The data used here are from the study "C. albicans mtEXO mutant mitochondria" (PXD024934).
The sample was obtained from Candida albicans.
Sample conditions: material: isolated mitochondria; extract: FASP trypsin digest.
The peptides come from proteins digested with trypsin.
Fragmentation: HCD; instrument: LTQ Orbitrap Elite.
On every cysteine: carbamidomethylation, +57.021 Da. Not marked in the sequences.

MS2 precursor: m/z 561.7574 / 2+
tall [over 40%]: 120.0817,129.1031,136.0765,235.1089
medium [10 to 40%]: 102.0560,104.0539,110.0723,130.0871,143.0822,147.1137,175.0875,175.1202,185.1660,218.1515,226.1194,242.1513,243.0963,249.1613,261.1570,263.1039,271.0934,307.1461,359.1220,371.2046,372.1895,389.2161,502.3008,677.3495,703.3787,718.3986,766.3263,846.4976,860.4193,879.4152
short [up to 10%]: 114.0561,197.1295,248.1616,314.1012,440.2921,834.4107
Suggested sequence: DFDNELQNK 0.99
PTMs: none; Formula: C47H71N13O19; Calculated mass: 1121.4989 Da; Intensity explained: 52%; Backbone bonds with an ion: 5 of 8; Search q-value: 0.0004; Organism: Candida albicans
Fragment annotation: 102.0560 [imm E] | 120.0817 [imm F] | 129.1031 [y1-H2O+] | 130.0871 [y1-NH3+] | 147.1137 [y1+] | 235.1089 [a2+] | 261.1570 [y2+] | 263.1039 [b2+] | 359.1220 [int(DNE)] | 371.2046 [y3-H2O+] | 372.1895 [y3-NH3+] | 389.2161 [y3+] | 502.3008 [y4+] | 860.4193 [y7+]